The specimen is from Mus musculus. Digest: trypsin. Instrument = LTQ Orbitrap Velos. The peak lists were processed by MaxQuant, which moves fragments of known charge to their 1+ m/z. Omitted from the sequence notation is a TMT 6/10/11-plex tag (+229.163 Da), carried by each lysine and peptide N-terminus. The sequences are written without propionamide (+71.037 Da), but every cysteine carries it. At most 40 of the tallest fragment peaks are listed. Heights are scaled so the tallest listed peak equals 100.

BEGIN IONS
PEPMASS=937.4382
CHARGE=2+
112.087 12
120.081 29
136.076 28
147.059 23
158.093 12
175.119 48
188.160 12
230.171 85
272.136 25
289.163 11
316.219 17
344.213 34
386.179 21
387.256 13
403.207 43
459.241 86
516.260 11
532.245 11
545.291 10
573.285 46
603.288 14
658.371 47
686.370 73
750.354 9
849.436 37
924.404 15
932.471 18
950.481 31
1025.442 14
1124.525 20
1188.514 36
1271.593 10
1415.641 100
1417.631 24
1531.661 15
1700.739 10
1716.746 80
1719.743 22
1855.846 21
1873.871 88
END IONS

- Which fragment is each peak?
  Imm-R-NH3 at 112.087, Imm-F at 120.081, Imm-Y at 136.076, y1-NH3 at 158.093, y1 at 175.119, cleaved tag at 230.171, y2-NH3 at 272.136, y2 at 289.163, a1 at 316.219, b1 at 344.213, y3-NH3 at 386.179, y3 at 403.207, b2 at 459.241, b3 at 516.260, y4 at 532.245, a4 at 545.291, b4 at 573.285, y5 at 603.288, a5 at 658.371, b5 at 686.370, y6 at 750.354, b6 at 849.436, y7 at 924.404, b7-H2O at 932.471, b7 at 950.481, y8 at 1025.442, b8 at 1124.525, y9 at 1188.514, b9 at 1271.593, y12 at 1415.641, precursor at 1873.871

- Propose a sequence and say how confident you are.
  NDGGIYTCFAENNR [almost certain, 99%]

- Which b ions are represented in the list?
  b1, b2, b3, b4, b5, b6, b7, b8 and b9.